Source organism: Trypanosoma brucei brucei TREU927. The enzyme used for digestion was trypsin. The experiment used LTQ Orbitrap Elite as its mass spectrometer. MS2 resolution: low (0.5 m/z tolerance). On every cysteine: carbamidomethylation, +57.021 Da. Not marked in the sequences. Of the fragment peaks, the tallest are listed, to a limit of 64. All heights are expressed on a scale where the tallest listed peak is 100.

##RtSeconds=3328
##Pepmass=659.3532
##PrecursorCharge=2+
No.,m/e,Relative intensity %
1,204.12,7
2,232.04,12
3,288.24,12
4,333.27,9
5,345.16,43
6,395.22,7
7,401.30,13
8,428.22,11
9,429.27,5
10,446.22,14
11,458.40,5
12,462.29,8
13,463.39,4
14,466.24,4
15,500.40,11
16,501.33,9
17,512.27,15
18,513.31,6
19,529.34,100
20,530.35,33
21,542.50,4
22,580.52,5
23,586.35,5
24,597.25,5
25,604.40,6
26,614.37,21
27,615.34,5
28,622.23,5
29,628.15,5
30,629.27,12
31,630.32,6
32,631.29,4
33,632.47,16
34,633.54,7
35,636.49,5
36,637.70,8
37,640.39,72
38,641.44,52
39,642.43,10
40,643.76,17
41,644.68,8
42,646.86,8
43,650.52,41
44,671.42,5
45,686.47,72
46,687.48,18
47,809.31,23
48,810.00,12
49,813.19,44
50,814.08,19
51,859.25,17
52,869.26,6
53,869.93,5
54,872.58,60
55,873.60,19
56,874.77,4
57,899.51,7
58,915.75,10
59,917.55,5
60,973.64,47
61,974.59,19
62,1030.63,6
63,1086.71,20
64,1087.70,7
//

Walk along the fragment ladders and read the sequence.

The precursor's neutral mass is 1316.692 Da, given m/z 659.3532 and charge 2+.

In the y series, reading runs from the C-terminus and begins at water plus a proton (19.018):
y2 288.24: +269.22 = tentatively L/I + R, order unknown
y3 401.30: +113.06 = L/I
y4 500.40: +99.10 = V
y5 629.27: +128.87 = E
y6 686.47: +57.20 = G
y7 872.58: +186.11 = W
y8 973.64: +101.06 = T
y9 1086.71: +113.07 = L/I
End of the y ladder to MH+: 230.99 = tentatively A + C(+57.02), order unknown

b ions in order from the N-terminus, measured from a proton (1.007):
b2 232.04: +231.03 = tentatively A + C(+57.02), order unknown
b3 345.16: +113.12 = L/I
b4 446.22: +101.06 = T
b5 632.47: +186.25 = W
b ion 917.55: +285.08 = tentatively E + R, or V + W, order unknown
b ion 1030.63: +113.08 = L/I
Remainder from the last b ion to MH+ minus water: 269.06 = tentatively L/I + R, order unknown

Putting the steps together: {231.03}LTWGEVL{269.22}. This is not a full sequence. L = Leu or Ile.

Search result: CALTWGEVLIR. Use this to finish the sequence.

C(cam)A weighs 231.068, for the gap of 231.03.
IR weighs 269.185, for the gap of 269.22.
The whole peptide comes to 1316.691 Da, against 1316.692 measured.

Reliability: confident
Marked peaks: 288.24 y2; 401.30 y3; 500.40 y4; 629.27 y5; 686.47 y6; 872.58 y7; 973.64 y8; 1086.71 y9; 232.04 b2; 345.16 b3; 446.22 b4; 632.47 b5; 917.55 b8; 1030.63 b9; 428.22 b4-H2O; 614.37 b5-H2O; 671.42 b6-H2O; 899.51 b8-H2O; 204.12 a2; 604.40 a5; 650.52 parent-H2O^2; 615.34 b5-H2O isotope; 630.32 y5 isotope; 633.54 b5 isotope; 687.48 y6 isotope; 873.60 y7 isotope; 974.59 y8 isotope; 1087.70 y9 isotope